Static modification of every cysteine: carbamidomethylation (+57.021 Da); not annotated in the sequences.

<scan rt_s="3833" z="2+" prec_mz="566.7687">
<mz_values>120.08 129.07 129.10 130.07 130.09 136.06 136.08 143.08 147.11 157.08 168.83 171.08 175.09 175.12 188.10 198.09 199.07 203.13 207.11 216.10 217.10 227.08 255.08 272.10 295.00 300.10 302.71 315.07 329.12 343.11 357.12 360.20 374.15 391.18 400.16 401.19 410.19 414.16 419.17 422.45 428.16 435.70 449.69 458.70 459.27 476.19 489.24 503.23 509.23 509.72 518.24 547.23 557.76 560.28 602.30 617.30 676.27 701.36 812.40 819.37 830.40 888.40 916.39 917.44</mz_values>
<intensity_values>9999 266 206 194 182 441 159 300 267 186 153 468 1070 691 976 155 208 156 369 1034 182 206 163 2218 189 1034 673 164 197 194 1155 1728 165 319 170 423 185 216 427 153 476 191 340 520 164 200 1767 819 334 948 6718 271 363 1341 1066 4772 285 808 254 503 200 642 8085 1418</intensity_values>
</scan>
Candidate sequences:
#1 NTSEVVY(ph)LK (highly likely, 90%)
Molecular formula: C47H78N11O19P; Calculated monoisotopic mass: 1131.5213 Da; Precursor mass error: +1.4 ppm; Explained intensity: 14%; Backbone bonds with an ion: 6 of 8; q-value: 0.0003; Taxon: Homo sapiens; Order taken from the database: N1-T2, Y7-L8
Peak identities:
  917.44 y7
  602.30 y4
  216.10 b2
  188.10 a2
  503.23 y3
  701.36 y5
  557.76 precursor-H2O²⁺
  147.11 y1
  812.40 y6-H2O
  414.16 b4-H2O
  199.07 b2-NH3
  129.10 y1-H2O
  830.40 y6
  130.09 y1-NH3
  136.08 Y immonium
  198.09 b2-H2O

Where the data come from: In terms of species, the sample is from Homo sapiens. Sample details: material: brain tissue, hippocampal formation; clinical group: Alzheimer's disease (Braak stage III-IV); extract: Fe(III)-IMAC phosphopeptide enrichment. Protease used: trypsin. Measured on Q Exactive HF (HCD).